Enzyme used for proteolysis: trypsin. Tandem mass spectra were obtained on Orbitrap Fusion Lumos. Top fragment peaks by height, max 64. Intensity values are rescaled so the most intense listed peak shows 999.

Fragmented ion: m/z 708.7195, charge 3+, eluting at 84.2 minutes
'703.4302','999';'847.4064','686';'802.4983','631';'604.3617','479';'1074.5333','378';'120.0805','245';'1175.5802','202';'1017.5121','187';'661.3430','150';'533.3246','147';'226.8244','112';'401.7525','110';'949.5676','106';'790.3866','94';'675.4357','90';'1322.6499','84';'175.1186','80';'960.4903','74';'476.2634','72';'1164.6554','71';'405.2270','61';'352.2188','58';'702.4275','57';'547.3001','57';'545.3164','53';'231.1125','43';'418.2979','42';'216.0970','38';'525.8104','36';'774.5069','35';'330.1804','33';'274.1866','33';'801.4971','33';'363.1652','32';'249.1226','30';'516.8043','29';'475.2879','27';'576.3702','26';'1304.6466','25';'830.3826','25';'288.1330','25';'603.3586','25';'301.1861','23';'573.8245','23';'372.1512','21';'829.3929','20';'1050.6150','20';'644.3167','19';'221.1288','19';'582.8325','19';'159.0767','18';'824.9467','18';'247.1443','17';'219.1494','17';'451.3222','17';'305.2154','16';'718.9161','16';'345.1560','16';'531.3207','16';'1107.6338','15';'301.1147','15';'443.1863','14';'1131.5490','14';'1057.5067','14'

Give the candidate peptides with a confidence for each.
(tmtpro)-LDAVVFTGGIGENAAMVR
Confidence: 0.99

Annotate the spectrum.
120.0805 [imm F] | 159.0767 [TG internal] | 175.1186 [y1] | 216.0970 [TGG internal] | 219.1494 [VF-CO internal] | 221.1288 [FT-CO internal] | 231.1125 [FT-H2O internal] | 247.1443 [VF internal] | 249.1226 [FT internal] | 274.1866 [y2] | 301.1147 [GEN internal] | 305.2154 [tag ion] | 363.1652 [FTGG internal] | 372.1512 [GENA internal] | 405.2270 [y3] | 418.2979 [b1] | 476.2634 [y4] | 533.3246 [b2] | 547.3001 [y5] | 576.3702 [a3] | 604.3617 [b3] | 644.3167 [y6-NH3] | 661.3430 [y6] | 675.4357 [a4] | 703.4302 [b4] | 774.5069 [a5] | 790.3866 [y7] | 802.4983 [b5] | 829.3929 [y8-H2O] | 830.3826 [y8-NH3] | 847.4064 [y8] | 949.5676 [b6] | 960.4903 [y9] | 1017.5121 [y10] | 1050.6150 [b7] | 1057.5067 [y11-NH3] | 1074.5333 [y11] | 1107.6338 [b8] | 1164.6554 [b9] | 1175.5802 [y12] | 1304.6466 [y13-H2O] | 1322.6499 [y13]